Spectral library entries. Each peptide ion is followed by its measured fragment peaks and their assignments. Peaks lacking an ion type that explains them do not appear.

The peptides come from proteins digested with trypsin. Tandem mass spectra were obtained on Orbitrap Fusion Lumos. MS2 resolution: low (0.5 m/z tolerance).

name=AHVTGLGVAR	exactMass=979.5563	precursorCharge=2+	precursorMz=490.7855
| m/z | RA | Annotation |
| :-: | :-: | :-: |
| 175.19 | 4 | y1 |
| 181.14 | 5 | a2 |
| 209.18 | 39 | b2 |
| 308.21 | 19 | b3 |
| 402.35 | 6 | y4 |
| 409.22 | 4 | b4 |
| 455.54 | 27 | y9 2+ |
| 481.65 | 11 | prec-H2O 2+ |
| 515.29 | 5 | y5 |
| 554.35 | 4 | y6-H2O |
| 572.37 | 17 | y6 |
| 636.47 | 5 | b7 |
| 656.51 | 4 | y7-NH3 |
| 673.43 | 76 | y7 |
| 772.47 | 100 | y8 |
//
Reliability: near certain

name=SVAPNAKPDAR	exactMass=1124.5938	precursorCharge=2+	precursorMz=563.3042
| m/z | RA | Annotation |
| :-: | :-: | :-: |
| 159.10 | 7 | a2 |
| 175.07 | 4 | y1 |
| 187.06 | 13 | b2 |
| 246.18 | 34 | y2 |
| 258.14 | 8 | b3 |
| 386.46 | 5 | y7 2+ |
| 434.92 | 100 | y8 2+ |
| 458.32 | 19 | y4 |
| 470.41 | 57 | y9 2+ |
| 522.42 | 4 | b6-H2O |
| 523.37 | 6 | b6-NH3 |
| 540.29 | 8 | b6 |
| 554.04 | 10 | prec-H2O 2+ |
| 586.31 | 10 | y5 |
| 657.32 | 11 | y6 |
| 754.43 | 3 | y7-NH3 |
| 771.43 | 12 | y7 |
| 851.52 | 4 | y8-NH3 |
| 868.48 | 68 | y8 |
| 880.52 | 35 | b9 |
| 939.48 | 21 | y9 |
//
Reliability: near certain

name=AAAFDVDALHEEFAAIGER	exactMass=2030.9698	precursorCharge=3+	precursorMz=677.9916
| m/z | RA | Annotation |
| :-: | :-: | :-: |
| 214.37 | 10 | b3 |
| 474.46 | 6 | y4 |
| 545.44 | 9 | y5 |
| 616.50 | 10 | y6 |
| 636.62 | 7 | y11 2+ |
| 672.06 | 16 | y12 2+ |
| 729.71 | 32 | y13 2+ |
| 763.54 | 12 | y7 |
| 779.26 | 43 | y14 2+ |
| 836.79 | 100 | y15 2+ or b16 2+ |
| 892.56 | 19 | y8 |
| 910.22 | 85 | y16 2+ |
| 936.82 | 5 | y17-H2O 2+ |
| 945.78 | 61 | y17 2+ |
| 981.28 | 9 | y18 2+ |
| 1021.57 | 39 | y9 |
| 1158.63 | 50 | y10 |
| 1271.68 | 14 | y11 |
| 1342.74 | 6 | y12 |
| 1457.74 | 9 | y13 |
//
Reliability: very likely